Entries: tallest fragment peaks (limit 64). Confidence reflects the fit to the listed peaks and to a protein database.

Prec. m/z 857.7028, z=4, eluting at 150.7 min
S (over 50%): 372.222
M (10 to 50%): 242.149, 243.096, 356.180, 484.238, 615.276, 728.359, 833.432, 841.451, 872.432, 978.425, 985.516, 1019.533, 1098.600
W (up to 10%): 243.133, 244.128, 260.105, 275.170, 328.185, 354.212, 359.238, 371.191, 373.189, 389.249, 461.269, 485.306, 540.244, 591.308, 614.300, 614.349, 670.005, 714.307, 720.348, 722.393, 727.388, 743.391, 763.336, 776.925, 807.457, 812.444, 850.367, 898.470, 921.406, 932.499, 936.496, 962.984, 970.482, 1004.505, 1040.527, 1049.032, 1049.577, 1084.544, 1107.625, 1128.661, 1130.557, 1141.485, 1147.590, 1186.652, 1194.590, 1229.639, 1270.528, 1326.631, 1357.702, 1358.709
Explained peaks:
389.249  y3 +TLR
591.308  y5 +SD
720.348  y6 +E
833.432  y7 +L
932.499  y8 +V
1019.533  y9 +S
1147.590  y10 +Q
727.388  b13^2
776.925  b14^2 +V
812.444  b15^2 +A
898.470  b17^2 +GD
962.984  b18^2 +E
1049.032  b20^2 +TA
1084.544  b21^2 +A
372.222  y3-NH3
244.128  y4-NH3^2
1130.557  y10-NH3
743.391  y14-H2O^2
1004.505  b19-H2O^2
Proposed sequence: VPAHISILHVEQEVAGDETAALQSVLESDTLR
Probability: 0.90
Theoretical neutral mass: 3426.7631 Da | Intensity explained: 36% | Bonds covered: 14 of 31 | Protein match: ATP-binding cassette sub-family F member 3 (ABCF3, A0A671TF75) | Position in protein: 173-204 | Measured neutral mass: 3426.782 Da | Order taken from the database: V1-E13, G16-D17, T19-A20, S28-D29, T30-R32

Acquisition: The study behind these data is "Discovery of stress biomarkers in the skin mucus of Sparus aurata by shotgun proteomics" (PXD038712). The sample was taken from Sparus aurata. Experimental condition: material: skin mucus; treatment: hypoxia. Proteins were proteolysed with trypsin. Acquired on Q Exactive.